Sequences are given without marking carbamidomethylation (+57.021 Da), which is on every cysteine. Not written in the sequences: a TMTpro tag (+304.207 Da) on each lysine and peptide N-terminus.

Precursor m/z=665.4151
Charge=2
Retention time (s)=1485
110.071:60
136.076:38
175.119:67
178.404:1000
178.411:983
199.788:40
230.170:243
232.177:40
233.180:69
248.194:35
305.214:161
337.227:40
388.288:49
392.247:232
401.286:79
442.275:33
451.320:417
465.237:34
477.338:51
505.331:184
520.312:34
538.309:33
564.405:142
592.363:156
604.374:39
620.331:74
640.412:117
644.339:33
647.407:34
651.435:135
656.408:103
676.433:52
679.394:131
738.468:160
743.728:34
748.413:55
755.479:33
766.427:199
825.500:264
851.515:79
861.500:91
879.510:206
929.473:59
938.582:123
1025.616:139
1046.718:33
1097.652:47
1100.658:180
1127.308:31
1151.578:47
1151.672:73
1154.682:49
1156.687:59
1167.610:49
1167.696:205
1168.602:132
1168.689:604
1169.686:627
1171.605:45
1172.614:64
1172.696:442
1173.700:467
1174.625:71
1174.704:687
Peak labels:
- y1+ +K, 451.320
- y2+ +L, 564.405
- y3+ +S, 651.435
- y4+ +S, 738.468
- y5+ +S, 825.500
- y6+ +L, 938.582
- b1+ +S, 392.247
- b2+ +L, 505.331
- b3+ +S, 592.363
- b4+ +S, 679.394
- b5+ +S, 766.427
- b6+ +L, 879.510
- b5-H2O+, 748.413
- b6-H2O+, 861.500
- a2+, 477.338
- a6+, 851.515
- prec-H2O++, 656.408
- intact tag, 305.214
Leading candidate: SLSSSLK (confidence 0.85) or SISSSLK (confidence 0.10)
Intensity explained: 28%; Backbone bonds with an ion: 6 of 6; Observed mass: 1328.816 Da

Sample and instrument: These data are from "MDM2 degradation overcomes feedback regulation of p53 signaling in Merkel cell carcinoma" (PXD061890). This one is from Homo sapiens. Peptides were produced with trypsin as the protease. The spectra come from Orbitrap Fusion Lumos, and fragmentation was by HCD.